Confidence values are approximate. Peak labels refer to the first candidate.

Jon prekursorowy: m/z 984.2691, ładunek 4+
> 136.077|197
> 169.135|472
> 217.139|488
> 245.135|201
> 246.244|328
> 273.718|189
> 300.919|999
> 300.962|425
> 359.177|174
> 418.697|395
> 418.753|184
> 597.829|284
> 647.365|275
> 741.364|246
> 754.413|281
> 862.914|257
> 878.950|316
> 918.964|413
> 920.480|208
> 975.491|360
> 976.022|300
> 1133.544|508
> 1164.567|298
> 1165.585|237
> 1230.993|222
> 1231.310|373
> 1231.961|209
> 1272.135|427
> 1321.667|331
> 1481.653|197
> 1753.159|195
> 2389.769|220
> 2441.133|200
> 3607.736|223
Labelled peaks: 1133.544 = y(9)+, 741.364 = y(12)++ +YGQ, 918.964 = y(15)++ +LLE, 975.491 = y(16)++ +I, 1164.567 = y(19)++ +TNY, 245.135 = b(2)+ +LM, 359.177 = b(3)+ +N, 597.829 = b(11)++, 647.365 = b(12)++ +V, 754.413 = b(14)++ +VD, 217.139 = a(2)+, 136.077 = imm Y
Call: LMNAGIRPINNVVDVTNYILLEYGQPLHAFDYDR, probability 90%
Calculated mass: 3932.9883 Da
Bonds covered: 10 of 33
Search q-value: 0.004
Protein match: Phenylalanine--tRNA ligase beta subunit (pheT, A0AAW9K3W0)
Residues: 247-280

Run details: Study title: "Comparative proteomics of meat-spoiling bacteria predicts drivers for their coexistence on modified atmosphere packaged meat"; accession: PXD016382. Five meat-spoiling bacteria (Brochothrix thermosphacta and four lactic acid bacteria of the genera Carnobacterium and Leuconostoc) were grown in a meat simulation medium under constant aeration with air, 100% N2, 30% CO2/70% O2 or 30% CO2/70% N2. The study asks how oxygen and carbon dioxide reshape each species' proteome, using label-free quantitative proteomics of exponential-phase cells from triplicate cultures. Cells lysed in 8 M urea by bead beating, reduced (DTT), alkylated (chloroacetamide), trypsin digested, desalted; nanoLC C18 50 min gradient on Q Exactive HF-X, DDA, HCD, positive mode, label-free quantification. The sample: material: bacterial cells; medium: meat simulation medium; time: exponential growth phase. The proteins had been digested by trypsin. Setup: Q Exactive HF-X, HCD.